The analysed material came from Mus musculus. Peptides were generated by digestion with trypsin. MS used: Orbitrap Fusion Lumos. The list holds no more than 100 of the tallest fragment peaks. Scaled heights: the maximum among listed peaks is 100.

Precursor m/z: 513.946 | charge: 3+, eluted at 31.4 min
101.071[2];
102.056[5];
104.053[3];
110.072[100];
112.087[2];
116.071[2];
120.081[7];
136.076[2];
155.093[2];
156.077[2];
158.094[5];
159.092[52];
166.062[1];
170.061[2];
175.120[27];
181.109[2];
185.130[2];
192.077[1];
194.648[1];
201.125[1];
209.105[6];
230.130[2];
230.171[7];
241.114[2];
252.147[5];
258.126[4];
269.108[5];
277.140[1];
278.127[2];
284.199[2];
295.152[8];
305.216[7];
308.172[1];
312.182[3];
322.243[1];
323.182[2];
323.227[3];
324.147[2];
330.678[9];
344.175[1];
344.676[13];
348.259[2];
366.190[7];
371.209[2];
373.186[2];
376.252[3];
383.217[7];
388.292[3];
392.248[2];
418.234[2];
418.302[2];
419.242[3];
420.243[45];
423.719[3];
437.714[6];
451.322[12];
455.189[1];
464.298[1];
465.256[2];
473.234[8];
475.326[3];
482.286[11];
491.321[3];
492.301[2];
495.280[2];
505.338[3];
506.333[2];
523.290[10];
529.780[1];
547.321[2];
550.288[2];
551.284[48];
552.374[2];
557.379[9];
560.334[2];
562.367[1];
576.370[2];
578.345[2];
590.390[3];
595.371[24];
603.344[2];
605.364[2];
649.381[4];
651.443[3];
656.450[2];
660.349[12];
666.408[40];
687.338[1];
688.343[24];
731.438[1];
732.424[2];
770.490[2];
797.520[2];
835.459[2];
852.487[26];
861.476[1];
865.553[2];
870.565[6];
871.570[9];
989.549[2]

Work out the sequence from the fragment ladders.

The neutral mass of the precursor (m/z 513.946, 3+) is 1538.816 Da.

y ions in order from the C-terminus, measured from water plus a proton (19.018):
y1 175.120: +156.102 = R
y2 312.182: +137.062 = H
y3 383.217: +71.035 = A
y4 482.286: +99.069 = V
y5 595.371: +113.085 = L/I
y6 666.408: +71.037 = A
y7 852.487: +186.079 = W
y8 989.549: +137.062 = H
What remains between the final y ion and the whole peptide (MH+)? 550.27 = a mass that would fit D + M, after taking off the terminal +304.21

b series | from N-terminus | start H+ (1.007):
b1 420.243: +419.236 = D with the terminal +304.21
b2 551.284: +131.041 = M
b3 688.343: +137.059 = H

The match is [TMTpro]-DMHWALVAHR (calculated mass 1538.810 Da). Note that the steps do not separate L from I.

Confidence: 0.99
Annotated peaks:
110.072  immonium H
159.092  immonium W
551.284  b2+
420.243  b1+
666.408  y6+
175.120  y1+
852.487  y7+
595.371  y5+
688.343  b3+
344.676  b3++
660.349  a3+
482.286  y4+
523.290  a2+
473.234  b5++
295.152  y2-NH3+
383.217  y3+
305.216  intact tag
366.190  y3-NH3+
209.105  int. AH
437.714  b4++
158.094  y1-NH3+
269.108  int. MH
649.381  y6-NH3+
258.126  int. WA
104.053  immonium M
312.182  y2+
418.234  y7-NH3++
835.459  y7-NH3+
578.345  y5-NH3+
989.549  y8+
371.209  int. WAL
465.256  y4-NH3+
112.087  immonium R-NH3
324.147  int. HW
230.130  int. WA-CO
181.109  int. AH-CO
185.130  int. AL
392.248  a1+
241.114  int. MH-CO
284.199  int. ALV
495.280  y8++
529.780  b6++
308.172  int. VAH
455.189  int. MHW